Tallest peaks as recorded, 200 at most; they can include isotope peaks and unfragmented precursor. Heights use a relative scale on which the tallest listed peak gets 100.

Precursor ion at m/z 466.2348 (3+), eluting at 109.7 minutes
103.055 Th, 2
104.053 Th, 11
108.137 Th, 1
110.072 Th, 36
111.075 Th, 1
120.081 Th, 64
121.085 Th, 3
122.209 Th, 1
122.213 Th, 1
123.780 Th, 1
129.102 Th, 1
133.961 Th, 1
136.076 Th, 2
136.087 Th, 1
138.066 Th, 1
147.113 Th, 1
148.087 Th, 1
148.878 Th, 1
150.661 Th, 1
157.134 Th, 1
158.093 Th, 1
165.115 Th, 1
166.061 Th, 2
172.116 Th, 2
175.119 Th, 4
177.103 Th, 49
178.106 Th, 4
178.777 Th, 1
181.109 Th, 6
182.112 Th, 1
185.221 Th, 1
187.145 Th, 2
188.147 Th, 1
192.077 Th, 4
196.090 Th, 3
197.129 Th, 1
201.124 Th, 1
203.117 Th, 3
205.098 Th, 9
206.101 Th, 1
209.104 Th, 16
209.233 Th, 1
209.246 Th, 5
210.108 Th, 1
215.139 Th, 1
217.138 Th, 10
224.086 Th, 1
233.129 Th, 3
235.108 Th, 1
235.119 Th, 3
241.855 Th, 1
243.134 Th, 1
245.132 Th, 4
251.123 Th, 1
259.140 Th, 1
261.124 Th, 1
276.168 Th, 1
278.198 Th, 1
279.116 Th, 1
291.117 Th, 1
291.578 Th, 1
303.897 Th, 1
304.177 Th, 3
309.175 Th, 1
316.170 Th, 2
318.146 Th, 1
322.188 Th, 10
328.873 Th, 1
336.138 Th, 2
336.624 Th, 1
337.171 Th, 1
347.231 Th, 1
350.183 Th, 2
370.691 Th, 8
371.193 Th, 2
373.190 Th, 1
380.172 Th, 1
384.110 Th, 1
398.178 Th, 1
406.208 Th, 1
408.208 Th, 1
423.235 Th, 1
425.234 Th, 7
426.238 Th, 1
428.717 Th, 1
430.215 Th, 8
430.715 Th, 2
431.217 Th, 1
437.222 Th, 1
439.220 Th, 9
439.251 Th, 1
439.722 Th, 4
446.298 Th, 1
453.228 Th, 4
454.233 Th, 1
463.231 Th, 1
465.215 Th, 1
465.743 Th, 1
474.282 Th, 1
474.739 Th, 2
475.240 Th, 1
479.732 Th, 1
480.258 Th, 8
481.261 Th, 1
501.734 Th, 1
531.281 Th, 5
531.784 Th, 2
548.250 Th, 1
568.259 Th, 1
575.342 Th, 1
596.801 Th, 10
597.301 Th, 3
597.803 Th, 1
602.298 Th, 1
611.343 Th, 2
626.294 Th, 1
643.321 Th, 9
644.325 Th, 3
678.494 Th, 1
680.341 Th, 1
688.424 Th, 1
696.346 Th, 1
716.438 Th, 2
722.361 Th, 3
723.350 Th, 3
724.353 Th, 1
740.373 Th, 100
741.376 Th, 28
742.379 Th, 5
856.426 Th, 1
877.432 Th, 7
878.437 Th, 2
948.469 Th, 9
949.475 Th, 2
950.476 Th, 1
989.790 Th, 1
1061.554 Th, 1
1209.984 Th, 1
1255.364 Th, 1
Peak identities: 740.373 [y6]; 120.081 [immonium F]; 177.103 [a2]; 110.072 [immonium H]; 741.376 [y6 iso1]; 209.104 [int AH]; 104.053 [immonium M]; 217.138 [int ML-CO]; 596.801 [y10 2+]; 322.188 [int LAH]; 643.321 [y5]; 439.220 [y7 2+]; 948.469 [y8]; 205.098 [b2]; 480.258 [y4]; 430.215 [y7-H2O 2+]; 370.691 [y6 2+]; 877.432 [y7]; 181.109 [int AH-CO]; 531.281 [y9 2+]; 742.379 [y6 iso2]; 453.228 [int MLAH]; 245.132 [int ML]; 175.119 [y1]; 178.106 [a2 iso1]; 439.722 [y7 2+ iso1]; 597.301 [y10 2+ iso1]; 723.350 [y6-NH3]; 121.085 [immonium F iso1]; 203.117 [y3-H2O 2+]; 722.361 [y6-H2O]; 233.129 [int PY-CO]; 235.119 [int HP]; 644.325 [y5 iso1]; 949.475 [y8 iso1]; 430.715 [y7-H2O 2+ iso1]; 474.739 [y8 2+]; 531.784 [y9 2+ iso1]; 136.076 [immonium Y]; 878.437 [y7 iso1]; 316.170 [int MLA]; 371.193 [y6 2+ iso1]; 336.138 [b3]; 475.240 [y8 2+ iso1]; 597.803 [y10 2+ iso2]; 261.124 [int PY]; 111.075 [immonium H iso1]; 626.294 [y5-NH3]; 251.123 [int FM-CO]; 1061.554 [y9]; 318.146 [int PYG]; 481.261 [y4 iso1]; 454.233 [int MLAH iso1]; 465.215 [int PYGF]; 431.217 [y7-H2O 2+ iso2]; 724.353 [y6-NH3 iso1]; 259.140 [y2-NH3]; 423.235 [y3]; 276.168 [y2]; 158.093 [y1-NH3]; 182.112 [int AH-CO iso1]; 950.476 [y8 iso2]; 206.101 [b2 iso1]; 279.116 [int FM]; 463.231 [y4-NH3]; 406.208 [y3-NH3]; 210.108 [int AH iso1]
Assignment: GFMLAHPYGFTR
Posterior probability: 98%
Formula: C66H93N17O15S; Monoisotopic mass: 1395.6758 Da; Bonds covered: 10 of 11

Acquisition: Species: Homo sapiens. Sample conditions: material: stimulated saliva; extract: LysC and trypsin digest; method: nano-LC C18 reversed phase, Q Exactive HF, top12 DDA HCD. The experiment used HCD for fragmentation.